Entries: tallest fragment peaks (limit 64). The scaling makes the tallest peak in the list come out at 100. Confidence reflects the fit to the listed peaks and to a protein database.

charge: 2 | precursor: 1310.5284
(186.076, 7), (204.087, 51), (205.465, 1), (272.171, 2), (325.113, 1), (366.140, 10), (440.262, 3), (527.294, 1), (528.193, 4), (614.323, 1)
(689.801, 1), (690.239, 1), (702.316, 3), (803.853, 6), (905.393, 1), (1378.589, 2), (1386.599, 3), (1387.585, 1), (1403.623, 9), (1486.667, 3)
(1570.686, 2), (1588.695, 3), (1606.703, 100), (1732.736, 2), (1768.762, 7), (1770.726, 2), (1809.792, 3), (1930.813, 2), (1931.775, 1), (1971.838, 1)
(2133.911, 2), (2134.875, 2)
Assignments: y2 at 272.171; y4 at 440.262; y5 at 527.294; y6 at 614.323; HexNAc-H2O oxonium at 186.076; HexNAc oxonium at 204.087; HexHexNAc oxonium at 366.140; Hex2HexNAc oxonium at 528.193; Y0++ at 702.316; Y1++ at 803.853; Y2++ at 905.393; Y0 at 1403.623; Y1 at 1606.703; Y2 at 1809.792; Y3 at 1971.838; Y4 at 2133.911
Candidate: VESGEN[+1216.4229]C[+71.0371]SSPAPR, fairly confident, 90%
Mods: an N-glycan of composition HexNAc2Hex5 on N6 and propionamide on C7 | Chemical formula: C101H166N20O58S | Calculated monoisotopic mass: 2619.0376 Da | Precursor mass error: +1.8 ppm | Matched intensity: 85% | Cleavages seen: 4 of 12 | Species: Homo sapiens

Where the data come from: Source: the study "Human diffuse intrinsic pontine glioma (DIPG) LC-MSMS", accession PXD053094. Organism: Homo sapiens. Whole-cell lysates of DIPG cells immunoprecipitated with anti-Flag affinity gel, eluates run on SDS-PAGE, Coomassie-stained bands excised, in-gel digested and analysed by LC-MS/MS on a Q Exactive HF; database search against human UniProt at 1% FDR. The sample: material: anti-Flag immunoprecipitate from whole-cell lysate; extract: Flag affinity pull-down, SDS-PAGE gel bands. Enzyme: trypsin. MS instrument: Q Exactive HF | fragmentation: HCD.